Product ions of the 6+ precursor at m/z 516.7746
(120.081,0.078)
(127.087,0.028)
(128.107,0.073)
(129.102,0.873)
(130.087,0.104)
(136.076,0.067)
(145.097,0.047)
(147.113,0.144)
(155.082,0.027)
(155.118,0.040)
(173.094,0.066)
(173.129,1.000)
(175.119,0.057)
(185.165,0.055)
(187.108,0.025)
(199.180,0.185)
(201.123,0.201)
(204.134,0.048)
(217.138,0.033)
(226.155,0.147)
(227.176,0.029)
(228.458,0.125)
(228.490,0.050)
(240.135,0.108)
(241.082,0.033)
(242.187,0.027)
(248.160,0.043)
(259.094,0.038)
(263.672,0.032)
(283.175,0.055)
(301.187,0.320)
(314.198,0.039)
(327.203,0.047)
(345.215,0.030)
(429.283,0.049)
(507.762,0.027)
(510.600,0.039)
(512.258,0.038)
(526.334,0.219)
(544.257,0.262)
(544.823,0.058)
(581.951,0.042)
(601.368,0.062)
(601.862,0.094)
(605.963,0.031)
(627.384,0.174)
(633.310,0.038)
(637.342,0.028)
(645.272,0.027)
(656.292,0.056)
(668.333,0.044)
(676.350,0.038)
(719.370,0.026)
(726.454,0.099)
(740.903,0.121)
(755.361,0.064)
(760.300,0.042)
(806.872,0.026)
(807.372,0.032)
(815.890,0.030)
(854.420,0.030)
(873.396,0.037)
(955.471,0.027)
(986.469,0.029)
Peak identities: 127.087 (internal-PG-CO), 129.102 (y1-H2O), 130.087 (y1-NH3), 145.097 (internal-TA-CO), 147.113 (y1), 155.082 (internal-PG), 173.094 (internal-TA), 173.129 (a2), 187.108 (y2-NH3), 199.180 (internal-II-CO), 201.123 (b2), 204.134 (y2), 226.155 (internal-KP), 227.176 (internal-II), 241.082 (internal-EE-H2O), 242.187 (internal-IK), 259.094 (internal-EE), 263.672 (y5++), 283.175 (y3-H2O), 301.187 (y3), 314.198 (y6++), 327.203 (internal-TPK), 429.283 (y4), 526.334 (y5), 627.384 (y6), 637.342 (y18+++), 656.292 (internal-PGKEED), 676.350 (b18+++), 719.370 (b19+++), 726.454 (y7), 740.903 (y14++)
Hits: {"TVIIKEEEEDTAEKPGKEEDVVTPKPGK": 0.90}
Molecular formula: C134H223N33O50; Calculated mass: 3094.5922 Da; Explained intensity: 70%; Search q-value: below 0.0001; Species: Homo sapiens; Neutral mass: 3094.604 Da; Residues whose order the peaks leave open: T1-V2, I3-D10, T11-K14, P15-E18, D20-V21

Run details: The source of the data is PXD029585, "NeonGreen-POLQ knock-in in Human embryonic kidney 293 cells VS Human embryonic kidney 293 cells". Biological source: Homo sapiens. The sample: strain: HEK-293T; material: nuclear extract; extract: mNeonGreen-Trap immunoprecipitation. The protease used was trypsin. The spectra come from Orbitrap Exploris 480, and fragmentation was by HCD.